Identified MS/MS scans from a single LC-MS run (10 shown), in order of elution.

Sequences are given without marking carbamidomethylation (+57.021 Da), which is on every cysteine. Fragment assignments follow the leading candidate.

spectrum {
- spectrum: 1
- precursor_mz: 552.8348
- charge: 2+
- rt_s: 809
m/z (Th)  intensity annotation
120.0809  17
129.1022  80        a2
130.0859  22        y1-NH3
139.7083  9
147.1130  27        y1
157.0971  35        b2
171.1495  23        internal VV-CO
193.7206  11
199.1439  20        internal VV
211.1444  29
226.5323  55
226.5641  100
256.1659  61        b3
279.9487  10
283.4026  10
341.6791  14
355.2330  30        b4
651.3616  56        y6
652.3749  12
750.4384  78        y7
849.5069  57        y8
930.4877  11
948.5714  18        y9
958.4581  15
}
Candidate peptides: {"GVVVVTSSTKK": 0.99}
Modified residues: none | Molecular formula: C48H89N13O16 | Monoisotopic mass: 1103.6550 Da | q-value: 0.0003 | Residues the ladder does not order: G1-V2, T6-K10

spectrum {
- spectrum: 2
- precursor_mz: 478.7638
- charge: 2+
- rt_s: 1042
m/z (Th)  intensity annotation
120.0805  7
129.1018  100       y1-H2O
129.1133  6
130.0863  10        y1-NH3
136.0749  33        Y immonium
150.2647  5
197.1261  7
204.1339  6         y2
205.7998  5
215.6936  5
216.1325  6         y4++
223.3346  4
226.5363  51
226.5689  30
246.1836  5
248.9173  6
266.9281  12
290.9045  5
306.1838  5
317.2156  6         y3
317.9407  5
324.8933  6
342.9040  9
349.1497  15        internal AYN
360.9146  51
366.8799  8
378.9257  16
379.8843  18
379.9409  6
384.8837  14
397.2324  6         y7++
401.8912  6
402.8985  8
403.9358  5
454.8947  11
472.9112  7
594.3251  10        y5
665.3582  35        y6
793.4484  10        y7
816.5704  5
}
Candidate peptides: {"YKAYNLGK": 0.99}
Modified residues: none | Molecular formula: C45H69N11O12 | Monoisotopic mass: 955.5127 Da | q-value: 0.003 | From protein: NAD-dependent epimerase/dehydratase domain-containing protein (FOMPIDRAFT_1028703, S8EEI0) | Residues the ladder does not order: G7-K8

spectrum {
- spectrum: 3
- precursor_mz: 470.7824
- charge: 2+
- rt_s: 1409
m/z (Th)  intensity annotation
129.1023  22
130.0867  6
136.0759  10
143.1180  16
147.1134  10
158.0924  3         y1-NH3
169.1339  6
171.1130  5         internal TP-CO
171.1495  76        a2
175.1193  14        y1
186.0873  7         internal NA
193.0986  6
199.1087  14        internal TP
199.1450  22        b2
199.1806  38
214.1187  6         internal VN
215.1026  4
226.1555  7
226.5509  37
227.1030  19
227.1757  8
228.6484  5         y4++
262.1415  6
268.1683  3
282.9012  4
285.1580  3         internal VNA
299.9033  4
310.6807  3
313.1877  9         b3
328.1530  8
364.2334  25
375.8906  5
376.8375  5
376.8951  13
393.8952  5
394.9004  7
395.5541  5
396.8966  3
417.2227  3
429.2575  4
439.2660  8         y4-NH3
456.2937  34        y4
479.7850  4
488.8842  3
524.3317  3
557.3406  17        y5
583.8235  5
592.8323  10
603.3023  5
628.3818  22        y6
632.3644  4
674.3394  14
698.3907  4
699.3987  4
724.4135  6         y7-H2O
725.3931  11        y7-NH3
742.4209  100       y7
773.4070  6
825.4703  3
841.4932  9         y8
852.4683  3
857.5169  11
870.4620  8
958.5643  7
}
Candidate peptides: {"VVNATPLAR": 0.99}
Modified residues: none | Molecular formula: C41H73N13O12 | Monoisotopic mass: 939.5502 Da | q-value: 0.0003 | Residues the ladder does not order: P6-A8

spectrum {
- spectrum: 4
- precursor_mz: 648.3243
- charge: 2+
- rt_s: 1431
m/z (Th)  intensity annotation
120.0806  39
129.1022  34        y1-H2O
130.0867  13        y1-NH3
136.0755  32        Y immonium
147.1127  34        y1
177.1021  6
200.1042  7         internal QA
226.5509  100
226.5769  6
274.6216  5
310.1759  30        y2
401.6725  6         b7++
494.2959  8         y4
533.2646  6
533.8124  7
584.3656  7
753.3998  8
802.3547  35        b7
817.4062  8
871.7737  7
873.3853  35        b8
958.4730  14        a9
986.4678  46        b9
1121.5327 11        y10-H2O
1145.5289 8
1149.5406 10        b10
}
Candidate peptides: {"RMEQAADALYK": 0.90}
Modified residues: none | Molecular formula: C55H90N16O18S | Monoisotopic mass: 1294.6340 Da | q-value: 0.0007 | From protein: Pyruvate dehydrogenase E1 component subunit alpha (FOMPIDRAFT_1032244, S8E0E0) | Residues the ladder does not order: R1-D7

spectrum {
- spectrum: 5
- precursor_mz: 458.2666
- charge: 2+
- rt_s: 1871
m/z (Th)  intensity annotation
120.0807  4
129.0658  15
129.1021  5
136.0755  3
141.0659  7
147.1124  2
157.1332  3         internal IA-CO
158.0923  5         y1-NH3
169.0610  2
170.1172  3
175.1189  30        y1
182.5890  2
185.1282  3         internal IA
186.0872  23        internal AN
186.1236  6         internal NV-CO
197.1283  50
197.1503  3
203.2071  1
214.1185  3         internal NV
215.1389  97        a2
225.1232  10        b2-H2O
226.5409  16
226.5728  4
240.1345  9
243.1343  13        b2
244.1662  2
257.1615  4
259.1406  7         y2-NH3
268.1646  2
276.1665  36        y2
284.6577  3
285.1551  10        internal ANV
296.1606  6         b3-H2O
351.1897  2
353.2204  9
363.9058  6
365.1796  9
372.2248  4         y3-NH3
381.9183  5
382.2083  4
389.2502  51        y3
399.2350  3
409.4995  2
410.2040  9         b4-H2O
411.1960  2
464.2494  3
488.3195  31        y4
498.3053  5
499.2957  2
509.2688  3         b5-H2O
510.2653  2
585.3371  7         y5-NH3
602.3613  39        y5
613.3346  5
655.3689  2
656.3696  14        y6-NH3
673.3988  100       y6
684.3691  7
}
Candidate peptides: {"EIANVITR": 0.99}
Modified residues: none | Molecular formula: C39H70N12O13 | Monoisotopic mass: 914.5185 Da | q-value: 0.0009 | From protein: Carbohydrate esterase family 16 protein (FOMPIDRAFT_58292, S8DSM8) | Residues the ladder does not order: E1-I2

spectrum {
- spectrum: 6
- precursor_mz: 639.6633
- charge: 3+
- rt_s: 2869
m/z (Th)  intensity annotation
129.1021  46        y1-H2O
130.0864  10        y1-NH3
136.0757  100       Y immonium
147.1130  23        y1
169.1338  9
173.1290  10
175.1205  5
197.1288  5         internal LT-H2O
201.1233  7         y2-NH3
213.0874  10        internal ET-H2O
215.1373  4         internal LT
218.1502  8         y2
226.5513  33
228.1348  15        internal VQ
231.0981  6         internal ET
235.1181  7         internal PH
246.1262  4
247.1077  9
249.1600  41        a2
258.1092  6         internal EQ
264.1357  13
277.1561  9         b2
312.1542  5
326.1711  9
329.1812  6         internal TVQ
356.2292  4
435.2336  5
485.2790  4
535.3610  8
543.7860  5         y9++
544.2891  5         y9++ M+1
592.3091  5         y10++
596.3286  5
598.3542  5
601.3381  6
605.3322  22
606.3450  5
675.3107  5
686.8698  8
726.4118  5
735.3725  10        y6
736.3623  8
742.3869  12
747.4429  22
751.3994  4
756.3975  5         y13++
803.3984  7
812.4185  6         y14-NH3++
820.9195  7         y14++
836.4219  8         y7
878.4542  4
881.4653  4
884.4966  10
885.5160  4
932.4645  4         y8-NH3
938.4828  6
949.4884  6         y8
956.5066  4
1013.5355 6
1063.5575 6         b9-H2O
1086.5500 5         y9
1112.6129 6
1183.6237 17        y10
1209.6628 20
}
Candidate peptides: {"YLETVQPHLTPEQYAK": 0.99}
Modified residues: none | Molecular formula: C88H133N21O27 | Monoisotopic mass: 1915.9680 Da | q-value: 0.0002 | From protein: Carnitine O-acetyltransferase, mitochondrial (FOMPIDRAFT_1025351, S8DZF3) | Residues the ladder does not order: Y1-L2, T4-Q6, P11-Y14

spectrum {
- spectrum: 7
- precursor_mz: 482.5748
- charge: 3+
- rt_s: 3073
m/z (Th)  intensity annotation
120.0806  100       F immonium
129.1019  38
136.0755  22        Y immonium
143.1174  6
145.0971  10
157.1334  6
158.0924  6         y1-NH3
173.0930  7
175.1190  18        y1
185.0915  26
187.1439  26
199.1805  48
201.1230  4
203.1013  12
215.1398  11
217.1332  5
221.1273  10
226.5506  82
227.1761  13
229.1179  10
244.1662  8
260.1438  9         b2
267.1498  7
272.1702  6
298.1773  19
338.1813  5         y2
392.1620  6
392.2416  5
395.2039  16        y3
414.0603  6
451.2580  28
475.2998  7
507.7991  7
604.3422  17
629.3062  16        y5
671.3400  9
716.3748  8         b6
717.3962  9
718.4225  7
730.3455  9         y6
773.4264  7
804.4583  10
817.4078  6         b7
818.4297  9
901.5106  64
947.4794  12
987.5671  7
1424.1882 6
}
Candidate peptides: {"MKVEIDTFSGYR": 0.99}
Modified residues: none | Molecular formula: C64H100N16O20S | Monoisotopic mass: 1444.7021 Da | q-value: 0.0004 | Residues the ladder does not order: M1-K2, V3-D6, F8-S9
Another precursor seems to contribute: LLTTLPSLEATRK, 3+, precursor 481.62. Ions: 227.1761 = b2; 475.2998 = y4; 604.3422 = y5; 804.4583 = y7; 901.5106 = y8

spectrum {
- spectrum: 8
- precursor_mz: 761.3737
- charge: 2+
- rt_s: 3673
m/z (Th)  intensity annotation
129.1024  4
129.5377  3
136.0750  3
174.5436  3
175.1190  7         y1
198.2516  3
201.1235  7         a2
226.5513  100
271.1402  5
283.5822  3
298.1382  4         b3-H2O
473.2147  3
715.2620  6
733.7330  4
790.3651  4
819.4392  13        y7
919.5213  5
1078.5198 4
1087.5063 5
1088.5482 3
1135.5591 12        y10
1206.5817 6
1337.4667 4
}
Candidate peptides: {"EVSAGCVATLEMVR": 0.90}
Modified residues: only the fixed ones | Molecular formula: C62H108N18O22S2 | Monoisotopic mass: 1520.7327 Da | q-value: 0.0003 | Residues the ladder does not order: E1-A4, G5-V7, A8-V13

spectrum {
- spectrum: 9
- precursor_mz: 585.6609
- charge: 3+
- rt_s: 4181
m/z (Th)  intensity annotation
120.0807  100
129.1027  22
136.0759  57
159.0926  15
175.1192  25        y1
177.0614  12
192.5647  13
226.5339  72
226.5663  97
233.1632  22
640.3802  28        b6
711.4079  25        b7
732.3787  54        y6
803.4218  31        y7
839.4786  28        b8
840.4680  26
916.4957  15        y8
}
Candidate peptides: {"RALLDAAQIAGLNCLR": 0.90}
Modified residues: only the fixed ones | Molecular formula: C74H131N25O22S | Monoisotopic mass: 1753.9621 Da | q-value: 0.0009 | From protein: Heat shock protein 70 (FOMPIDRAFT_1025113, S8DVH0) | Residues the ladder does not order: R1-A6, G11-L15

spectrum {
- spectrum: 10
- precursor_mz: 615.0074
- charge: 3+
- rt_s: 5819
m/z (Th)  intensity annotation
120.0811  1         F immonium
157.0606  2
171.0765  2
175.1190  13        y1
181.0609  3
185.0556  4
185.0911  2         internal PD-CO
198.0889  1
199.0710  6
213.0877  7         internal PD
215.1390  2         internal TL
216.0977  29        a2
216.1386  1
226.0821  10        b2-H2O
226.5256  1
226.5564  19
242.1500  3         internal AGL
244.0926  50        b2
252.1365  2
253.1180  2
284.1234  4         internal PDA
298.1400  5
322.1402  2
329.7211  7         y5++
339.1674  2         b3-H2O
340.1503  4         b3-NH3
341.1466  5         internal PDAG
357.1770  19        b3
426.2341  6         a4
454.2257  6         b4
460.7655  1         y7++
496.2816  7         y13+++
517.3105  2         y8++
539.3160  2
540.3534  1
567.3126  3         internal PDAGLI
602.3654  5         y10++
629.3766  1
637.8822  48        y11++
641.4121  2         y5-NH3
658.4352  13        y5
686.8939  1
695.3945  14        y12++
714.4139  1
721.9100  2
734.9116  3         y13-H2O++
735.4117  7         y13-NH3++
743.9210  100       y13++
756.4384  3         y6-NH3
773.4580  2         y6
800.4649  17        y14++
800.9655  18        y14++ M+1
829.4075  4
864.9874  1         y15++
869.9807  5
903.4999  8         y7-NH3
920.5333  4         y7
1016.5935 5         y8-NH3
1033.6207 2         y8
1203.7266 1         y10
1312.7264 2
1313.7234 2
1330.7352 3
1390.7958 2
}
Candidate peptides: {"NELPDAGLIFDTLLRR": 0.99}
Modified residues: none | Molecular formula: C82H135N23O25 | Monoisotopic mass: 1841.9999 Da | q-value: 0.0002 | From protein: Linoleate diol synthase (FOMPIDRAFT_99109, S8FQU7) | Residues the ladder does not order: G7-L8, T12-R15

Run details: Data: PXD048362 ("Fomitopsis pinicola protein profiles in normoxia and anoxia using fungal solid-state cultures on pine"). Species: Fomitopsis pinicola. Enzyme: trypsin. Note that the instrument was Orbitrap Exploris 480.